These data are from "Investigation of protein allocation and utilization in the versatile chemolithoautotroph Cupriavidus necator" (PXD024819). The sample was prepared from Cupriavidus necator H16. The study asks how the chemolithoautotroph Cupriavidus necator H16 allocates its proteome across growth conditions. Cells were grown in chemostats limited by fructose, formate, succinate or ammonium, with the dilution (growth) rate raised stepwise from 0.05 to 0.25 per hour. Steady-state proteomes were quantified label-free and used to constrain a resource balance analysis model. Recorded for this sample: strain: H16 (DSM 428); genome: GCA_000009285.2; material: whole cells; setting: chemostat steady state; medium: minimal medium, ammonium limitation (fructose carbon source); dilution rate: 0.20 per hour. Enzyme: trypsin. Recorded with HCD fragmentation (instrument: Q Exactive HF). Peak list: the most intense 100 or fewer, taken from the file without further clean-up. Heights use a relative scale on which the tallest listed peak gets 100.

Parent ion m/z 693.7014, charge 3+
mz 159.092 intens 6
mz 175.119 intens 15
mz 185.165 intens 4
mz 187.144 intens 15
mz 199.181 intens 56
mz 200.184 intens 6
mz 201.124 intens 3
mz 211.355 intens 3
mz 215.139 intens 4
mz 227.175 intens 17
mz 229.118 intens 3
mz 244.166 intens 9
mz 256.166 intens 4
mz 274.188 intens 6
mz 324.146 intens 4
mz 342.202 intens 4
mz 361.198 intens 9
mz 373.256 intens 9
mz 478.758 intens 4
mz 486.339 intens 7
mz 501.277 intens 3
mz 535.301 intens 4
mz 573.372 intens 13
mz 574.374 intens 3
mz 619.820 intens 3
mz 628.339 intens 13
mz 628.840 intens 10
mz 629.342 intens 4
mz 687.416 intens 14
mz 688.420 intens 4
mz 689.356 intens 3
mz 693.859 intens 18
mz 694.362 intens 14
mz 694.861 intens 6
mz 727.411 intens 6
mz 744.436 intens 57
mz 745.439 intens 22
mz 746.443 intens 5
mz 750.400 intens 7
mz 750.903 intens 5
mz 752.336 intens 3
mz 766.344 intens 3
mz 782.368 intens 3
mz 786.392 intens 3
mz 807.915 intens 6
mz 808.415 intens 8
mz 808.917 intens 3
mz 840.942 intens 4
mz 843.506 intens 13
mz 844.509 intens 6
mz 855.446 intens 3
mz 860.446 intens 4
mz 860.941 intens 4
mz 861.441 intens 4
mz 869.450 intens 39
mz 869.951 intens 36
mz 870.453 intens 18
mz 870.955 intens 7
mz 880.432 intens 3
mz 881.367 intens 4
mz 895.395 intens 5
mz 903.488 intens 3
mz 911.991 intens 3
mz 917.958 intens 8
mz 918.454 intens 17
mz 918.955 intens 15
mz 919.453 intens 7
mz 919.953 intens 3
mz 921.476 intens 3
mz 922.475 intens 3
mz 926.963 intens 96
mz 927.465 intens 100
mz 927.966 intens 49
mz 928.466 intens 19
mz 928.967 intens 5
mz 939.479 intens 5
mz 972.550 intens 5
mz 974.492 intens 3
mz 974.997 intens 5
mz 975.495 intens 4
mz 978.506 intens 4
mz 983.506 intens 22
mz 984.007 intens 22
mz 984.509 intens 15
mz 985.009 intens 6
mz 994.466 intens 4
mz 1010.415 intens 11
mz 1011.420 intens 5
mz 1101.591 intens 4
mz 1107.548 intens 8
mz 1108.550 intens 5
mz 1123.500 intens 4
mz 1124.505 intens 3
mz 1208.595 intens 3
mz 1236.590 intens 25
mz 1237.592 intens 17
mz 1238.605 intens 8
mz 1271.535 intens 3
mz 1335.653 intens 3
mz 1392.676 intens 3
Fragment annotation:
- 175.119: y1 +R
- 274.188: y2 +V
- 373.256: y3 +V
- 486.339: y4 +L
- 573.372: y5 +S
- 687.416: y6 +N
- 744.436: y7 +G
- 843.506: y8 +V
- 972.550: y9 +E
- 1101.591: y10 +E
- 689.356: y12++ +FE
- 840.942: y14++ +FR
- 869.450: y15++ +G
- 926.963: y16++ +D
- 983.506: y17++ +L
- 227.175: b2 +LL
- 342.202: b3 +D
- 978.506: b8
- 1107.548: b9 +E
- 1236.590: b10 +E
- 1335.653: b11 +V
- 1392.676: b12 +G
- 727.411: y7-NH3
- 860.446: y15-H2O++
- 917.958: y16-H2O++
- 918.454: y16-NH3++
- 974.492: y17-H2O++
- 974.997: y17-NH3++
- 199.181: a2
- 1208.595: a10
- 201.124: internal SL
- 229.118: internal LD
- 361.198: internal GFR
- 200.184: a2 isotope
- 574.374: y5 isotope
- 688.420: y6 isotope
- 745.439: y7 isotope
- 746.443: y7 2nd isotope
- 844.509: y8 isotope
- 860.941: y15-H2O++ isotope
- 861.441: y15-H2O++ 2nd isotope
- 869.951: y15++ isotope
- 870.453: y15++ 2nd isotope
- 870.955: y15++ 3rd isotope
- 918.955: y16-NH3++ isotope
- 919.453: y16-NH3++ 2nd isotope
- 919.953: y16-NH3++ 3rd isotope
- 927.465: y16++ isotope
- 927.966: y16++ 2nd isotope
- 928.466: y16++ 3rd isotope
- 975.495: y17-NH3++ isotope
- 984.007: y17++ isotope
- 984.509: y17++ 2nd isotope
- 985.009: y17++ 3rd isotope
- 1108.550: b9 isotope
- 1237.592: b10 isotope
- 1238.605: b10 2nd isotope
Candidate: LLDGFRFEEEVGNSLVVR, 99%
Monoisotopic mass: 2078.0797 Da | Error: +1.3 ppm | Share of listed intensity explained: 79% | Bonds covered: 15 of 17 | Species: Cupriavidus necator